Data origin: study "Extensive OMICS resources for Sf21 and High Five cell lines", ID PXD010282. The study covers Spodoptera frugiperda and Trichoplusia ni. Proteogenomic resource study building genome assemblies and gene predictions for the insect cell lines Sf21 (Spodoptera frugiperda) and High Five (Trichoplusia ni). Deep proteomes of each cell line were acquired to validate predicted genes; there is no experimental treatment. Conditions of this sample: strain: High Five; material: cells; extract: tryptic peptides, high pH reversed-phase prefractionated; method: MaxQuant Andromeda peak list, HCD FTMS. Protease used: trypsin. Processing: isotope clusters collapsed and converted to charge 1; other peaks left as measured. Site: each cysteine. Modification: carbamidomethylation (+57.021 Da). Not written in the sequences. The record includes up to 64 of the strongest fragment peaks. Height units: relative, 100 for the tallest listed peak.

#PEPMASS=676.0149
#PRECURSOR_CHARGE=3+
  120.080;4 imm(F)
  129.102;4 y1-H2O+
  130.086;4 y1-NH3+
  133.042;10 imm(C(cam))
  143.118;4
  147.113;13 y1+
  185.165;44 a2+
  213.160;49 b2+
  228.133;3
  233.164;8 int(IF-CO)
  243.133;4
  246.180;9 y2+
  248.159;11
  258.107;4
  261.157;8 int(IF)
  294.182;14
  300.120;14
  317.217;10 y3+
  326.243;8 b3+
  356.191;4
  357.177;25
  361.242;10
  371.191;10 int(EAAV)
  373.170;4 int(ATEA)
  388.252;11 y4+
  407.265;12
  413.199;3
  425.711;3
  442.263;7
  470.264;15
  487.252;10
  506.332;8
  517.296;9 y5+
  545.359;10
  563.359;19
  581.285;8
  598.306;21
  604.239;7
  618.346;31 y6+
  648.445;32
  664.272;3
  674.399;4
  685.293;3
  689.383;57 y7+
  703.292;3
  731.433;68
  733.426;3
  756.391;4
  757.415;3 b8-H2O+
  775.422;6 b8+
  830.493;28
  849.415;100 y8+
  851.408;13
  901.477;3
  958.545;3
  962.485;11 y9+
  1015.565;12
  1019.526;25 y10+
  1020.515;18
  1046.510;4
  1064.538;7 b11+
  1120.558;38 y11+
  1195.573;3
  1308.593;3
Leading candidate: IVIFGSTGMTGLCATEAAVK, probability 99%
Explained intensity: 53% | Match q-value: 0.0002 | Taxon: Trichoplusia ni